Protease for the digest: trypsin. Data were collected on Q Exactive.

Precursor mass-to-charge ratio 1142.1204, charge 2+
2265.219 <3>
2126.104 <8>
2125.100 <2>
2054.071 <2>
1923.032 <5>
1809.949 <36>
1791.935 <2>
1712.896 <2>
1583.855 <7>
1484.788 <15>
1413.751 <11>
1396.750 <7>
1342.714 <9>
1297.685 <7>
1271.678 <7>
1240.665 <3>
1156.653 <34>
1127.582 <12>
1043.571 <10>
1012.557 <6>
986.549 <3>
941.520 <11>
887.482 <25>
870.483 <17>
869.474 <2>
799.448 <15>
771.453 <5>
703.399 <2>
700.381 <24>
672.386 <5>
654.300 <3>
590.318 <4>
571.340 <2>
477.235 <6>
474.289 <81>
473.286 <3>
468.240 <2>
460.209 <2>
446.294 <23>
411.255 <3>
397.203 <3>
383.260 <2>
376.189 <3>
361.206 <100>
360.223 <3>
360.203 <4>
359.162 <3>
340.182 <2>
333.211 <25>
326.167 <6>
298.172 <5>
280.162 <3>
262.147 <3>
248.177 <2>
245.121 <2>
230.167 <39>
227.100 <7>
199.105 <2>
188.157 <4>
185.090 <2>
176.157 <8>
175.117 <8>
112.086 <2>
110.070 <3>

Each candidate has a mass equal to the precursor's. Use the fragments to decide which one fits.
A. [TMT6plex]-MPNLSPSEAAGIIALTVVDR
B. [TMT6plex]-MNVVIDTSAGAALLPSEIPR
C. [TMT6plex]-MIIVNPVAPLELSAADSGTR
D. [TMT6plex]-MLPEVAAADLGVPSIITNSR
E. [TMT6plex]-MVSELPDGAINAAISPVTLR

The peptide is [TMT6plex]-MLPEVAAADLGVPSIITNSR (D). Totals of matched b and y ions: 4 for A, 3 for B, 5 for C, 30 for D and 3 for E.

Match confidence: strong, 90%
Interpreted peaks: 112.086 Imm-R-NH3; 175.117 y1; 185.090 internal PS; 199.105 internal PE-CO; 227.100 internal PE; 230.167 whole tag; 245.121 y2-NH3; 262.147 y2; 280.162 internal PSI-H2O; 298.172 internal PSI; 326.167 internal PEV; 333.211 a1; 340.182 internal LPE; 359.162 y3-NH3; 361.206 b1; 376.189 y3; 397.203 internal PEVA; 411.255 internal PSII; 446.294 a2; 460.209 y4-NH3; 468.240 internal PEVAA; 474.289 b2; 477.235 y4; 571.340 b3; 590.318 y5; 672.386 a4; 700.381 b4; 703.399 y6; 771.453 a5; 799.448 b5; 869.474 y8-H2O; 870.483 b6; 887.482 y8; 941.520 b7; 986.549 y9; 1012.557 b8; 1043.571 y10; 1127.582 b9; 1156.653 y11; 1240.665 b10; 1271.678 y12; 1297.685 b11; 1342.714 y13; 1396.750 b12; 1413.751 y14; 1484.788 y15; 1583.855 y16; 1712.896 y17; 1791.935 y18-H2O; 1809.949 y18; 1923.032 y19